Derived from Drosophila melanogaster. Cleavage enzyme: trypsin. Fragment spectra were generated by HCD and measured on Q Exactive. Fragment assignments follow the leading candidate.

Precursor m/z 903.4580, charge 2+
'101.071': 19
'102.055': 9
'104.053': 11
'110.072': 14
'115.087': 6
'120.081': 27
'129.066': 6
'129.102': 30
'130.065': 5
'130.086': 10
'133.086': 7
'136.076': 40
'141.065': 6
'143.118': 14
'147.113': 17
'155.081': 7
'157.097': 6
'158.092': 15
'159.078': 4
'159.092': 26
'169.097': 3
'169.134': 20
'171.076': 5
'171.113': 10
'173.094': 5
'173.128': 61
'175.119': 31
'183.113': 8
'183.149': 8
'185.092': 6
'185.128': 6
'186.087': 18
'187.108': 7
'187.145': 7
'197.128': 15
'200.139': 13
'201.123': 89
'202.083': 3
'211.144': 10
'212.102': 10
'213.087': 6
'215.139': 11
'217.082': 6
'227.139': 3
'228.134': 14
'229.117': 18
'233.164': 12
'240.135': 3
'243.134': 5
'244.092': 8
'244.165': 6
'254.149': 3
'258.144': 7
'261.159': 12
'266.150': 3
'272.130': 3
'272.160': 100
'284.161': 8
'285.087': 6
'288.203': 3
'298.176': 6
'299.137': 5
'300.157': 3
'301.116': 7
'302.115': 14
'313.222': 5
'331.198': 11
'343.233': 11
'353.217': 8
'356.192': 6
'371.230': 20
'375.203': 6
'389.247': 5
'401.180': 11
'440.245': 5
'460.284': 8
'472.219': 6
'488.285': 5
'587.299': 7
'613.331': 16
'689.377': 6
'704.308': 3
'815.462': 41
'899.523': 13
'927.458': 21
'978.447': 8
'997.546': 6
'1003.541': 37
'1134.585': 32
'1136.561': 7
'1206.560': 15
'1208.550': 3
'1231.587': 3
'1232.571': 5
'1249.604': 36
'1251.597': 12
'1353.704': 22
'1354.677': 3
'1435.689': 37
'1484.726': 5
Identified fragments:
ion	m/z
y1	175.119
y2	288.203
y3	389.247
y7	815.462
y9	1003.541
y10	1134.585
y11	1249.604
y12	1435.689
b2	201.123
b3	272.160
b4	371.230
y1-NH3	158.092
y11-NH3	1232.571
b2-H2O	183.113
b3-H2O	254.149
b4-H2O	353.217
a2	173.128
a3	244.165
a4	343.233
int(AV-CO)	143.118
int(SP-CO)	157.097
int(AV)	171.113
int(SP)	185.092
int(IA)	185.128
int(IT-CO)	187.145
int(IT-H2O)	197.128
int(IT)	215.139
int(SE)	217.082
int(EI)	243.134
int(WD)	302.115
int(VWD)	401.180
int(AVWD)	472.219
immonium E	102.055
immonium M	104.053
immonium W	159.092
ID: SIAVWDMTSPSEITLR
Confidence: firm, 99%
Lower-ranked matches: none
Modified residues: none; Chemical formula: C79H128N20O26S; Explained intensity: 53%; Cleavages seen: 10 of 15; Precursor neutral mass: 1804.901 Da; Stretches of unproven order: S1-I2, T8-S9, P10-I13